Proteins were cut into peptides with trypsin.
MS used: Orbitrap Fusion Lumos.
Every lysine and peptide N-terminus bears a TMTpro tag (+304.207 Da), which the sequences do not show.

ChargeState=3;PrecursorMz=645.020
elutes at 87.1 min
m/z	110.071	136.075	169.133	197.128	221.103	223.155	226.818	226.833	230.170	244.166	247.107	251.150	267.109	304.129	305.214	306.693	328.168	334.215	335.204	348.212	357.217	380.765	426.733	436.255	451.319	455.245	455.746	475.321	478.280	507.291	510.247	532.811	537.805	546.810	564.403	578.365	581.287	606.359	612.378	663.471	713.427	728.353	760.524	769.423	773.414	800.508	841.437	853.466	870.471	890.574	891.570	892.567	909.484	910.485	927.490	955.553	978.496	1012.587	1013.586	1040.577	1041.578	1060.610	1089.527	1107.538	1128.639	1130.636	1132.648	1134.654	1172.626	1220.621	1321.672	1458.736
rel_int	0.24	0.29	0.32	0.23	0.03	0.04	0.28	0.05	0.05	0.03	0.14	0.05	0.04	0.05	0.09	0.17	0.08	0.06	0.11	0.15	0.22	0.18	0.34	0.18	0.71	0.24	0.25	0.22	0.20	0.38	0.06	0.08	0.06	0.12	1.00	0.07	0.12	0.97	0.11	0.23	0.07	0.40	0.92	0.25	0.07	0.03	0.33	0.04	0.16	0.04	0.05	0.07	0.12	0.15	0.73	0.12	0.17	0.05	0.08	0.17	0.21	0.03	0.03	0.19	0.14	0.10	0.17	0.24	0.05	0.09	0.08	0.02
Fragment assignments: [(510.247, "y4"), (581.287, "y5"), (728.353, "y6"), (841.437, "y7"), (978.496, "y8"), (1107.538, "y9"), (1220.621, "y10"), (1321.672, "y11"), (1458.736, "y12"), (475.321, "b2"), (612.378, "b3"), (306.693, "b3^2+"), (713.427, "b4"), (357.217, "b4^2+"), (955.553, "b6"), (478.280, "b6^2+"), (546.810, "b7^2+"), (1089.527, "y9-H2O"), (348.212, "b4-H2O^2+"), (537.805, "b7-H2O^2+"), (110.071, "imm H"), (305.214, "tag ion")]
Sequences that fit:
1. GIHTLEHLFAGFMR | very high
Chemical formula: C83[13C]7H138N22[15N]2O21S | Cleavages seen: 9 of 13 | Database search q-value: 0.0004 | Order taken from the database: G1-I2, G11-R14
Probable second peptide in the scan: MAVYTGIMPVLK, 3+, precursor 644.38. Ions: y1 451.319, b2 507.291, y2 564.403, b3 606.359, y3 663.471, y4 760.524, b4 769.423, b5 870.471, y5 891.570, b6 927.490, b7 1040.577